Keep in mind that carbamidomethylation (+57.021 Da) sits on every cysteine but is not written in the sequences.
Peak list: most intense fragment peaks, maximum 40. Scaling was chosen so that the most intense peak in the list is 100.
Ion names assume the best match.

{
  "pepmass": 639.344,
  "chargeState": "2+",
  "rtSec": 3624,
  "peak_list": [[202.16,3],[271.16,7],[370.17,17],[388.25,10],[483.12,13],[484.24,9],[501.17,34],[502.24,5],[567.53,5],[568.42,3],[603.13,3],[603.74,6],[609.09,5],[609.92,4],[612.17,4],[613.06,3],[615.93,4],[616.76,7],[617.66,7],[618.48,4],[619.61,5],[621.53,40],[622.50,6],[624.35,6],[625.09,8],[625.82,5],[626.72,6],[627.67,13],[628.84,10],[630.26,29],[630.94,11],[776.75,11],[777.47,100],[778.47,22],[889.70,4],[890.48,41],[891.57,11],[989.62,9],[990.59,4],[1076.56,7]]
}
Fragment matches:
777.47  y8
890.48  y9 +I
989.62  y10 +V
1076.56  y11 +S
202.16  b2 +NS
388.25  b4 +SV
501.17  b5 +I
271.16  b3-H2O
370.17  b4-H2O
630.26  parent-H2O++
502.24  b5 iso1
778.47  y8 iso1
891.57  y9 iso1
990.59  y10 iso1
Candidate: NSSVIPDANGGLK(+6.02)
Reliability: strong
Mods: a heavy SILAC label on K13
Molecular formula: C47[13C]6H90N16O20
Matched intensity: 59%
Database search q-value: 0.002
From protein: rDNA transcriptional regulator POL5 (POL5, P39985)
Location: 262-274
Organism: Saccharomyces cerevisiae
Observed mass: 1276.673 Da

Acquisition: The sample material stems from Saccharomyces cerevisiae. Conditions of this sample: material: daughter cells; treatment: alpha-factor synchronization; time: one cell cycle after G1 release; fraction: fraction 8. Peptides were produced with trypsin as the protease. Run on LTQ Orbitrap. Low-resolution MS/MS; allow 0.5 m/z on fragment masses.